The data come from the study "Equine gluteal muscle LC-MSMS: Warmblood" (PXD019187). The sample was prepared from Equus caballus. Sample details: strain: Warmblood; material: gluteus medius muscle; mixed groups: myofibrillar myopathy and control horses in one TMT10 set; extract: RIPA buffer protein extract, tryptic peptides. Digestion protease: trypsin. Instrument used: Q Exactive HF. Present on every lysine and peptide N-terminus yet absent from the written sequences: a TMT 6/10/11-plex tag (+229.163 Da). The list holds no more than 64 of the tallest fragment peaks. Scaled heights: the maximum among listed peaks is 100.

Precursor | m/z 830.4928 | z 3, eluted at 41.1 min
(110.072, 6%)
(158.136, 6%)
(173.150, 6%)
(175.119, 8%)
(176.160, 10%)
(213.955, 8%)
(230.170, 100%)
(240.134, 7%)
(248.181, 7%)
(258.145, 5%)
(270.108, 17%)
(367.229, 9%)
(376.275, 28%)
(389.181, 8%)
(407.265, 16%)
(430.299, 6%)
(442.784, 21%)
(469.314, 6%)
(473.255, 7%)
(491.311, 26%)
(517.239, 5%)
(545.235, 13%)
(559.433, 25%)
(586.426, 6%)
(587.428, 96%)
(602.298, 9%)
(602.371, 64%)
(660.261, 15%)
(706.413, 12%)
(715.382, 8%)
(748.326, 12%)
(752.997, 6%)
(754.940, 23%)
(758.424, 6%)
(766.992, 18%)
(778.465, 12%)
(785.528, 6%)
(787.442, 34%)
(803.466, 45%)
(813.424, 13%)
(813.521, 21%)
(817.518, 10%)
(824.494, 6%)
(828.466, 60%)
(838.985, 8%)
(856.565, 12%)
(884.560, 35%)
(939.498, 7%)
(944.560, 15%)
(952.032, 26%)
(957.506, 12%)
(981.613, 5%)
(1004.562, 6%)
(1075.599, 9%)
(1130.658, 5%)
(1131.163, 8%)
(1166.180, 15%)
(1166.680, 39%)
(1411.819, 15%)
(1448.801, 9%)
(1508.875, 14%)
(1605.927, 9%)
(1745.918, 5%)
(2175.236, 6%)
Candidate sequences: {"KPEAPPPKEPEPEK": 0.99}
Mods: only the fixed ones
Chemical formula: C103[13C]16H193N21[15N]4O31
Theoretical neutral mass: 2488.4713 Da
Error: -5.9 ppm
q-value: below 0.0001
Protein: Titin (TTN, A0A9L0SSX3)
Protein's organism: Equus caballus
Neutral mass: 2488.457 Da
Ion assignments: 230.170 tag ion, 587.428 b1, 602.371 y3, 828.466 y5, 803.466 y10++, 884.560 b4, 376.275 y1, 491.311 b5++, 952.032 y13++, 559.433 a1, 754.940 y9++, 442.784 b4++, 813.521 b3, 766.992 b8++, 407.265 b3++, 1411.819 y8, 944.560 b11++, 1508.875 y9, 706.413 y8++, 856.565 a4, 778.465 PPPKE internal, 957.506 y6, 1605.927 y10, 838.985 y11++, 939.498 y6-H2O, 824.494 parent-H2O+++, 785.528 a3, 981.613 b5